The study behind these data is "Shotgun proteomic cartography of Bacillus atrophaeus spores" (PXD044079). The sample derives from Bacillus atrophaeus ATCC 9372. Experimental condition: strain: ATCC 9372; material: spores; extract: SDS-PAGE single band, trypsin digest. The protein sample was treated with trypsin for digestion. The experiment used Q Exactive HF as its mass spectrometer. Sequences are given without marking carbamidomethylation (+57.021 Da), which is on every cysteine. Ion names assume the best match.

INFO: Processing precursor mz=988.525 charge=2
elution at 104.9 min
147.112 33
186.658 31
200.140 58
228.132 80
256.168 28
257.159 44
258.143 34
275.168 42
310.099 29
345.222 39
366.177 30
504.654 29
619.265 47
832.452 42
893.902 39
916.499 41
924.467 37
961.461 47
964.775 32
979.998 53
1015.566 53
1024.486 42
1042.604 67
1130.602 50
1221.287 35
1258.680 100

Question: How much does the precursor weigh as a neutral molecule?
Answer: Evaluating 2 × (m/z − 1.00728) gives 1975.035 Da.

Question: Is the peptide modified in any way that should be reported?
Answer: No.

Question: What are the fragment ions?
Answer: y1 at 147.112; a2 at 200.140; b2 at 228.132; y2-H2O at 257.159; y2-NH3 at 258.143; y2 at 275.168; b5 at 619.265; y8 at 916.499; b8 at 961.461; prec-NH3²⁺ at 979.998; y9 at 1015.566; y10 at 1130.602; y11 at 1258.680

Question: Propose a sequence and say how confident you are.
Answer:
#1 NLDFEVKDVLTAENIQK | almost certain

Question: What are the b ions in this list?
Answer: b2, b5 and b8.

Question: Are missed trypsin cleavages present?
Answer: 1; cleavage was missed after K7.